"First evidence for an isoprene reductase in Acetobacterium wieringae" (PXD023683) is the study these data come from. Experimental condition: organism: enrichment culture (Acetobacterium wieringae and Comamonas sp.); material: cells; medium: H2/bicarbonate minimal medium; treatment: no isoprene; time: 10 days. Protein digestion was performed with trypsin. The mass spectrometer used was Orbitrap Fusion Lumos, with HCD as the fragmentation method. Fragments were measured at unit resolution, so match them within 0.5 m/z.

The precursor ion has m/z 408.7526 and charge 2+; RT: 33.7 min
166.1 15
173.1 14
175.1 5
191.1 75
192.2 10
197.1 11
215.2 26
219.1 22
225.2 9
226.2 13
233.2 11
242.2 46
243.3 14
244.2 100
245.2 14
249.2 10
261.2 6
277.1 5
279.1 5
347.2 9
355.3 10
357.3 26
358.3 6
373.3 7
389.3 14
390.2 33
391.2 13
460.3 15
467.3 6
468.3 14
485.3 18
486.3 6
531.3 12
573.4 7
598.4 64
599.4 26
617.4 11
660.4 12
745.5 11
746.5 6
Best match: AFLQIPK
Posterior probability: 85%
Modified residues: none | Theoretical neutral mass: 815.4905 Da | Precursor error: +0.1 ppm | Matched intensity: 57% | Bonds covered: 5 of 6 | Precursor neutral mass: 815.491 Da | Residues whose order the peaks leave open: P6-K7
Fragment matches:
a2: 191.1
b2: 219.1
y2-H2O: 226.2
y2: 244.2
y3: 357.3
y3 13C: 358.3
y6 2+: 373.3
b4: 460.3
y4-H2O: 467.3
y4-NH3: 468.3
y4: 485.3
y4 13C: 486.3
b5: 573.4
y5: 598.4
y5 13C: 599.4
y6: 745.5
y6 13C: 746.5